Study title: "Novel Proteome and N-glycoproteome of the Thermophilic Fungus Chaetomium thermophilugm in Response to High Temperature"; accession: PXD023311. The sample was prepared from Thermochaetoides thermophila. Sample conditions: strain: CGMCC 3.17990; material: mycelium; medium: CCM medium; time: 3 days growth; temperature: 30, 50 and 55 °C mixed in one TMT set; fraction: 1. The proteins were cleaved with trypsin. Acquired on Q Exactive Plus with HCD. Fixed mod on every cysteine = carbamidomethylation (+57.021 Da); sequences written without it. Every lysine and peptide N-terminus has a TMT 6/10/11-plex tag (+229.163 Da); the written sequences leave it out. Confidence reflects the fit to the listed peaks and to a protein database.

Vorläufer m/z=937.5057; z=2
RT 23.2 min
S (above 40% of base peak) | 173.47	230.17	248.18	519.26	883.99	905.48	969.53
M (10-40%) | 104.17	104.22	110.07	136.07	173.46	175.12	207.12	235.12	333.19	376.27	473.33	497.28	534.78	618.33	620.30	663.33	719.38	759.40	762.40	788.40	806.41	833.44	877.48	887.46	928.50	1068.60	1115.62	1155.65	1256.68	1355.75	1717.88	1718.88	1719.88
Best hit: SSDVTSVPLPSLEASR [high]
Mods: only the fixed ones | Elemental formula: C77[13C]4H137N20[15N]O29 | Monoisotopic mass: 1872.9996 Da | Bonds covered: 8 of 15 | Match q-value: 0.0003 | Protein's organism: Chaetomium thermophilum
Assigned peaks: 175.12: y1 | 230.17: tag ion | 333.19: y3 | 519.26: b3 | 618.33: b4 | 719.38: b5 | 759.40: y7 | 788.40: b6-H2O | 806.41: b6 | 877.48: a7 | 887.46: b7-H2O | 905.48: b7 | 928.50: parent-H2O 2+ | 969.53: y9 | 1068.60: y10 | 1115.62: b9 | 1256.68: y12 | 1355.75: y13